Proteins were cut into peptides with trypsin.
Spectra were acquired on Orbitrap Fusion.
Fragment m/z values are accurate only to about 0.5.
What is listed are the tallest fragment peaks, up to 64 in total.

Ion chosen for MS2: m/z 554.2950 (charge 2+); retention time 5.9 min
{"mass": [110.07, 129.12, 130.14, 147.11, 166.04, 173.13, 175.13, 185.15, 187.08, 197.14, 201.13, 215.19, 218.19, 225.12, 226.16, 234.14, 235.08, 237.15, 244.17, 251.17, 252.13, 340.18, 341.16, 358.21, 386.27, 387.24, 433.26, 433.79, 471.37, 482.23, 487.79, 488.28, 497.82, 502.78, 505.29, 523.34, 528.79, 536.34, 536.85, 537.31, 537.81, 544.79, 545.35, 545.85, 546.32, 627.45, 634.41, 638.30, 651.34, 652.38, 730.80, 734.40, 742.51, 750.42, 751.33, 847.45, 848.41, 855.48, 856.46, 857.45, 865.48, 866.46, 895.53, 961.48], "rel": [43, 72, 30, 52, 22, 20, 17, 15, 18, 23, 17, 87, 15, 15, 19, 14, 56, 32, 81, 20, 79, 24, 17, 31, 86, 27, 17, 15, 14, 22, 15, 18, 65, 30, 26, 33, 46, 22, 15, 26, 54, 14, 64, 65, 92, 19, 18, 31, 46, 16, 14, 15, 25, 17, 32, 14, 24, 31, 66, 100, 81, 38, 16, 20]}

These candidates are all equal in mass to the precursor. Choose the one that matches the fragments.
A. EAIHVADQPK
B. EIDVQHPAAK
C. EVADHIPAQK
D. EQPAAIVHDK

B.

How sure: near certain, 99%
Labelled peaks: 147.11 y1 | 218.19 y2 | 386.27 y4 | 523.34 y5 | 651.34 y6 | 750.42 y7 | 865.48 y8 | 433.26 y8 2+ | 358.21 b3 | 961.48 b9 | 129.12 y1-H2O | 201.13 y2-NH3 | 847.45 y8-H2O | 848.41 y8-NH3 | 225.12 b2-H2O | 340.18 b3-H2O | 215.19 a2 | 545.35 precursor-H2O 2+ | 110.07 immonium H | 387.24 y4 13C | 652.38 y6 13C | 866.46 y8 13C